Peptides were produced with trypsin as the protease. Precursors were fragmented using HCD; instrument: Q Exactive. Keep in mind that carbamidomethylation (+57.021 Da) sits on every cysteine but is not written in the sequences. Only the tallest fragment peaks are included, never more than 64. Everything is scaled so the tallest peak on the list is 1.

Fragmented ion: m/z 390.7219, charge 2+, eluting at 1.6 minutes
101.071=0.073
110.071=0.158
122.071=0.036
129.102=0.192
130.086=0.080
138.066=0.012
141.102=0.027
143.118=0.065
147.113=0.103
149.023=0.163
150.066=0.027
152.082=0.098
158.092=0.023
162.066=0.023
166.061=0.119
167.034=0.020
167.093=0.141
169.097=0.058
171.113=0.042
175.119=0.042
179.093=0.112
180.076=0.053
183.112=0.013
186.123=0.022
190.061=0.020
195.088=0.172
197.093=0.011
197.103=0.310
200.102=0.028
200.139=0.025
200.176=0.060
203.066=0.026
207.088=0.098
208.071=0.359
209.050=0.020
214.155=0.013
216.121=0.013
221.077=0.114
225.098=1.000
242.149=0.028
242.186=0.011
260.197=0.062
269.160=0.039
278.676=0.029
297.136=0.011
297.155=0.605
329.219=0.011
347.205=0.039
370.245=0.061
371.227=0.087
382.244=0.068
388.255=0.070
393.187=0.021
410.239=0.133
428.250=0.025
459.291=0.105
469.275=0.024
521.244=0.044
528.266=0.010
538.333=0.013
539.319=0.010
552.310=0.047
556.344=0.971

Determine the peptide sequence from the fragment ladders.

A neutral mass of 779.429 Da follows from the precursor at m/z 390.7219 with charge 2+.

Starting from water plus a proton (19.018), the y series reads from the C-terminus:
y1 147.113: +128.095 = K
y2 260.197: +113.084 = L/I
y3 388.255: +128.058 = Q
y4 459.291: +71.036 = A
y5 556.344: +97.053 = P
Step from the last y ion to MH+: 224.09 = perhaps H + S (order unknown)

b ions, from the N-terminus, starting at a proton (1.007):
b2 225.098: +224.091 = perhaps H + S (order unknown)
b4 393.187: +168.089 = perhaps A + P (order unknown)
b5 521.244: +128.057 = Q
Last b ion to whole peptide (MH+, less water): 241.18 = perhaps K + L/I (order unknown)

Sequence with mass gaps: <224.091>PAQLK. L = Leu or Ile.

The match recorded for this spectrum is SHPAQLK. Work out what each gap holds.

224.091: SH, 224.091 by calculation
Calculated mass 779.429 Da; observed 779.429 Da.

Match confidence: 0.99
Peak assignments:
147.113  y1
260.197  y2
388.255  y3
459.291  y4
556.344  y5
278.676  y5(2+)
347.205  y6(2+)
225.098  b2
393.187  b4
521.244  b5
129.102  y1-H2O
130.086  y1-NH3
242.186  y2-H2O
370.245  y3-H2O
371.227  y3-NH3
539.319  y5-NH3
207.088  b2-H2O
197.103  a2
141.102  int. PA-CO
169.097  int. PA
200.102  int. AQ
214.155  int. QL-CO
242.149  int. QL
297.155  int. PAQ
410.239  int. PAQL
101.071  immonium Q
110.071  immonium H